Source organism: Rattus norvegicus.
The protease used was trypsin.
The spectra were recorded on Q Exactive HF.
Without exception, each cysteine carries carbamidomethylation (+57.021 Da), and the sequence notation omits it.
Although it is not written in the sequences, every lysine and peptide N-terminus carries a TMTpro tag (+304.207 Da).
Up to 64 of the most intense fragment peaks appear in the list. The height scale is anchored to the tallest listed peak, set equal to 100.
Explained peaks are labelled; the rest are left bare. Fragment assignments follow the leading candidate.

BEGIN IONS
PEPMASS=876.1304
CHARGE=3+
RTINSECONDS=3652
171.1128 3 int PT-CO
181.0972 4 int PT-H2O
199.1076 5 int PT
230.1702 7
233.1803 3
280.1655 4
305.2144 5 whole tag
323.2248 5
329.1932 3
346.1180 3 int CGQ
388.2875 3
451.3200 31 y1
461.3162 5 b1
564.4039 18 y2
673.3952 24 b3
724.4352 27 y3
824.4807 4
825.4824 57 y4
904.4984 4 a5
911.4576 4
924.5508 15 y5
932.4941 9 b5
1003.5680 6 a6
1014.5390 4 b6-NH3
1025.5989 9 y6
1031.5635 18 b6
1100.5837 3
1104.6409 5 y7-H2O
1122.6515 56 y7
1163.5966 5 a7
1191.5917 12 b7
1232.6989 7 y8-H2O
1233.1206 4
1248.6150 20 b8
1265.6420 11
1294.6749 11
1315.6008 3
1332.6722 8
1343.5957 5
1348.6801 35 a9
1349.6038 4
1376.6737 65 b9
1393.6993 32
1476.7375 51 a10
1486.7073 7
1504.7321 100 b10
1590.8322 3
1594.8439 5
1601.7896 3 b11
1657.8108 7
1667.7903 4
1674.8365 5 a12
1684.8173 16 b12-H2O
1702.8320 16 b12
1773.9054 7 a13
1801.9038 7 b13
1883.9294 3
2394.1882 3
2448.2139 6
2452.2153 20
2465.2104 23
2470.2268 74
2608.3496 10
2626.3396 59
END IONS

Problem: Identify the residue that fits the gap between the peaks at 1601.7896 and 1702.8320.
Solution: Peak-to-peak difference 101.0424; matches threonine (T), residue mass 101.0477.

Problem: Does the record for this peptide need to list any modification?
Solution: No modifications to list.

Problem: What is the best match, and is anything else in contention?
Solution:
#1 RPDCVVCGQQPTVTCLK	very strong

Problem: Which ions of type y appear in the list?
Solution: y1, y2, y3, y4, y5, y6 and y7.

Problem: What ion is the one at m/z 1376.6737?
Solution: The signal at m/z 1376.6737 corresponds to b9, namely the first 9 residues (RPDCVVCGQ), charge 1+.

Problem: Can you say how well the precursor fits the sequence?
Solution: Taking 876.1302 as the calculated m/z, the error equals +0.3 ppm.

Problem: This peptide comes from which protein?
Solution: Adenylyltransferase and sulfurtransferase MOCS3 (Mocs3, A0ABK0L1R3), residues 386 to 402.